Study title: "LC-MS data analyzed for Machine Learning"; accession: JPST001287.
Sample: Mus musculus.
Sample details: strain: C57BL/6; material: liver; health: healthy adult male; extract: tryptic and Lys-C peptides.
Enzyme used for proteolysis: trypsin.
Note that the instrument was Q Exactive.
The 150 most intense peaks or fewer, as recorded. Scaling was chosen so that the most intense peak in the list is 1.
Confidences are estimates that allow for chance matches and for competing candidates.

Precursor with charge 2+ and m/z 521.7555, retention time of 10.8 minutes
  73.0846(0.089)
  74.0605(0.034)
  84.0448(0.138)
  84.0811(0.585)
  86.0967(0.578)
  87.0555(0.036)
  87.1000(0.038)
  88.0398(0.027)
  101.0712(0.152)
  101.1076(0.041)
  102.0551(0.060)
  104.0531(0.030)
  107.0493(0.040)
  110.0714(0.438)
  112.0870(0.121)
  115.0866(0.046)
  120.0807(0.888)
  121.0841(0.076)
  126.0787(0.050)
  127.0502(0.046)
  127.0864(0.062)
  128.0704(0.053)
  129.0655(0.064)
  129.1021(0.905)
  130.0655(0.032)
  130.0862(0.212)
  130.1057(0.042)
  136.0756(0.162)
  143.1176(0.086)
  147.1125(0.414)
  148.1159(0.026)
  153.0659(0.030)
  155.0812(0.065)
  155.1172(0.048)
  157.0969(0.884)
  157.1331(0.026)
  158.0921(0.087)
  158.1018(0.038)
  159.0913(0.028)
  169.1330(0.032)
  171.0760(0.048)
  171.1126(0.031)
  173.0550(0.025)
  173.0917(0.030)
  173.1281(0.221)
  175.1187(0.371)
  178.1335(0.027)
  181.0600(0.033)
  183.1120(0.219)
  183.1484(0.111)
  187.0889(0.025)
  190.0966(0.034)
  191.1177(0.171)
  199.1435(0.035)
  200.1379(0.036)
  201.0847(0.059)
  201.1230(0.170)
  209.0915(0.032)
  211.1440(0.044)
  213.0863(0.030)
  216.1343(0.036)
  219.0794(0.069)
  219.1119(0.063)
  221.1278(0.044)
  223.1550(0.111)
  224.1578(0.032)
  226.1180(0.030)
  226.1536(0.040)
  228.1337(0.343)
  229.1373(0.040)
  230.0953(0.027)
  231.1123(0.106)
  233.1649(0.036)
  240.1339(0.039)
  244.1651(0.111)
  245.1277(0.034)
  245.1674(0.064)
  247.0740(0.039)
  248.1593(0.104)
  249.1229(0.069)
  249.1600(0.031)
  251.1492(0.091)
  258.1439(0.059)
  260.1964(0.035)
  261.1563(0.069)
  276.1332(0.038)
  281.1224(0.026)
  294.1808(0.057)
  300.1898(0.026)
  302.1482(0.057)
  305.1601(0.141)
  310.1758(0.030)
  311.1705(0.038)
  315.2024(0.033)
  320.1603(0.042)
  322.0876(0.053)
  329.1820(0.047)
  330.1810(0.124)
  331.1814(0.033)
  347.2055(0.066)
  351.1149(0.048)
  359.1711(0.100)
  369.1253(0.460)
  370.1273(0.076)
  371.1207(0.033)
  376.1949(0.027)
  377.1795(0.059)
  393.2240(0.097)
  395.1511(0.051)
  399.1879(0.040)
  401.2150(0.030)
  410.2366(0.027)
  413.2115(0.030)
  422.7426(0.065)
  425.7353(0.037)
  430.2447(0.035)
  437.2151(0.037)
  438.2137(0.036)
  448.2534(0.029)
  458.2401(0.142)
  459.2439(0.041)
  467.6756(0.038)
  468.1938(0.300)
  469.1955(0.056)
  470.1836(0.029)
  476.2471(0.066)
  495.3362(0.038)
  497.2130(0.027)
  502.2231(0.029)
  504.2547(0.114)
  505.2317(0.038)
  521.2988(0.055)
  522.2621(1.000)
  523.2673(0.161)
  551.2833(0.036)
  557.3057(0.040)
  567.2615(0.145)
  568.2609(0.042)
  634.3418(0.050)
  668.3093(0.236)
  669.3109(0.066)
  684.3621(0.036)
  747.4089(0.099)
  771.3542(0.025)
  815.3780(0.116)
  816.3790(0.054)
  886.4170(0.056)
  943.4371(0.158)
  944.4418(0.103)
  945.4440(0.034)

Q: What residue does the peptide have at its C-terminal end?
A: Lysine (K)

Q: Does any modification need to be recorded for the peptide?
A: Yes, it bears cysteinylation on C8.

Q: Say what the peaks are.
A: 74.0605 immonium T, 84.0811 immonium K-NH3, 101.0712 int(GA-CO), 101.1076 immonium K, 120.0807 immonium F, 121.0841 immonium F 13C, 129.0655 int(GA), 129.1021 a2, 130.0862 y1-NH3, 130.1057 a2 13C, 147.1125 y1, 148.1159 y1 13C, 157.0969 b2, 158.1018 b2 13C, 173.1281 int(TV-CO), 183.1120 int(TV-H2O), 191.1177 int(AF-CO), 199.1435 int(VV), 200.1379 a3, 201.1230 int(TV), 219.1119 int(AF), 221.1278 int(FT-CO), 228.1337 b3, 229.1373 b3 13C, 231.1123 int(FT-H2O), 249.1229 int(FT), 276.1332 int(GAF), 300.1898 int(TVV), 302.1482 int(AFT-H2O), 320.1603 int(AFT), 322.0876 int(VC(+119.00)), 351.1149 y2-H2O, 369.1253 y2, 370.1273 y2 13C, 377.1795 int(GAFT), 399.1879 y6-H2O^2, 448.2534 a5, 458.2401 b5-H2O, 459.2439 b5-H2O 13C, 468.1938 y3, 469.1955 y3 13C, 476.2471 b5, 557.3057 b6-H2O, 567.2615 y4, 568.2609 y4 13C, 668.3093 y5, 669.3109 y5 13C, 815.3780 y6, 816.3790 y6 13C, 886.4170 y7, 943.4371 y8, 944.4418 y8 13C, 945.4440 y8 13C2

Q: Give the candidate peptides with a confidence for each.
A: VGAFTVVC(+119.00)K
P(correct): 0.90